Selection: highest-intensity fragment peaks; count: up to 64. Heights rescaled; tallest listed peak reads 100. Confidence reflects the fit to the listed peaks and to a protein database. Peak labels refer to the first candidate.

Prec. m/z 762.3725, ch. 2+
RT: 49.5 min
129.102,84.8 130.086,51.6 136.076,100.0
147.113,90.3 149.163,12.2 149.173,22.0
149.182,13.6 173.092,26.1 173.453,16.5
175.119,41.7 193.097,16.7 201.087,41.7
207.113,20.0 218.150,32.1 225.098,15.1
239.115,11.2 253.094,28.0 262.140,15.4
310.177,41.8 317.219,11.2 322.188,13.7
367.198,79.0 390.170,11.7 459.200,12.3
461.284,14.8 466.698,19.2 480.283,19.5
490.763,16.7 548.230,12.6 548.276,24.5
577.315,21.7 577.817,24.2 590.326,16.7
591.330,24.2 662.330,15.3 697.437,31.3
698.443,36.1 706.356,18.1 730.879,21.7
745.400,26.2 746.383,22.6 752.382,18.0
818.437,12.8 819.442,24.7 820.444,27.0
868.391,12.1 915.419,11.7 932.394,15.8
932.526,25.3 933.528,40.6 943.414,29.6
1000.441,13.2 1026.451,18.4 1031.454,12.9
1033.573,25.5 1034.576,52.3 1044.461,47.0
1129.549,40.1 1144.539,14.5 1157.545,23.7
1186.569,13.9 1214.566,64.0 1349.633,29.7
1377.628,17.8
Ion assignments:
147.113  y1 +K
310.177  y2 +Y
367.198  y3 +G
480.283  y4 +I
490.763  y8(2+)
548.276  y9(2+) +D
662.330  y11(2+) +LD
201.087  b2 +AE
943.414  b8
1044.461  b9 +T
1157.545  b10 +I
1214.566  b11 +G
1377.628  b12 +Y
129.102  y1-H2O
130.086  y1-NH3
1026.451  b9-H2O
173.092  a2
915.419  a8
1129.549  a10
1186.569  a11
1349.633  a12
136.076  imm(Y)
Call: AELDDRNETIGYK
Chance of being right: 99%
PTMs: none
Formula: C64H102N18O25
Calculated mass: 1522.7264 Da
Share of listed intensity explained: 50%
Bond coverage: 8 of 12
Species: Fusobacterium nucleatum
Stretches of unproven order: A1-E2, L3-D4, R6-E8

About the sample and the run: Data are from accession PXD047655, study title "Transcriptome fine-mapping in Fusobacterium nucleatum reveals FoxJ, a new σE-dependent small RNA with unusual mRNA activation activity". Organism(s): Fusobacterium nucleatum subsp. nucleatum ATCC 23726. Conditions of this sample: strain: ATCC 23726; material: cells; genome: NZ_CP028109.1. Digest: trypsin. The peptide ions were fragmented by HCD; the mass spectrometer was Orbitrap Fusion.